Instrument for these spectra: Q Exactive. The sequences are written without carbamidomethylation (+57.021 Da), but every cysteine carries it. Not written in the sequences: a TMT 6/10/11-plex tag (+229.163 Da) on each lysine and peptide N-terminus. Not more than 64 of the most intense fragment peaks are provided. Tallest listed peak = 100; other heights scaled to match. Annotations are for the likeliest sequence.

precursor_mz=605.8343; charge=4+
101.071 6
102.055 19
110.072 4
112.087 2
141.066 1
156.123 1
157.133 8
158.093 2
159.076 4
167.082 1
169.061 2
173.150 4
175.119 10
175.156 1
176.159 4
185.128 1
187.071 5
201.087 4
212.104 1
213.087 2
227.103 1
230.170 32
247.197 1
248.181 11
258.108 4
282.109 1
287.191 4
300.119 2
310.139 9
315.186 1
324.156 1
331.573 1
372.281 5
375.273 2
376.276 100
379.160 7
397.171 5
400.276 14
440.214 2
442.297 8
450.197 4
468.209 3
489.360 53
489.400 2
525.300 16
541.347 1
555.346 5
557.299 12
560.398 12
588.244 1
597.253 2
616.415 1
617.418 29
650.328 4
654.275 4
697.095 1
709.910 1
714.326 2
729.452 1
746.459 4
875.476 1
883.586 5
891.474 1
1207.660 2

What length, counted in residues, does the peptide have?
Number of residues: 16.

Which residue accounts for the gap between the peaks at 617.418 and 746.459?
The distance between the peaks is 129.041, which fits the residue mass of glutamate (E), 129.043.

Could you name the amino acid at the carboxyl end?
K = lysine.

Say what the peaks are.
y1 376.28 | y2 489.36 | tag ion 230.17 | y4 617.42 | imm E 102.06 | y3 560.40 | internal PPD 310.14 | b4-H3PO4^2 442.30 | internal AL-CO 157.13 | internal EG 187.07 | b4-H3PO4 883.59 | internal PPDS 397.17 | b6-H3PO4^2 555.35 | internal AEG 258.11 | internal SA 159.08 | y5 746.46 | internal AE 201.09 | internal PPDSA 468.21 | imm R-NH3 112.09 | internal PD 213.09 | internal PDS 300.12 | internal PPDSAE 597.25 | internal EG-H2O 169.06 | b6 1207.66 | b9-H3PO4^2 709.91 | internal PDS-H2O 282.11 | internal PE 227.10 | internal SA-H2O 141.07 | internal PEP 324.16 | internal AL 185.13

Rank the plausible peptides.
RKAS[+79.9663]PEPPDSAEGALK (confidence 99%)

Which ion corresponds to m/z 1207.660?
m/z 1207.660 is labelled b6, which refers to the first 6 residues (RKASPE), charge 1+.

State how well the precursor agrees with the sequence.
0.0 ppm, based on a calculated m/z of 605.8343.

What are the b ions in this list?
b6.

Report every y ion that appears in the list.
y1, y2, y3, y4 and y5.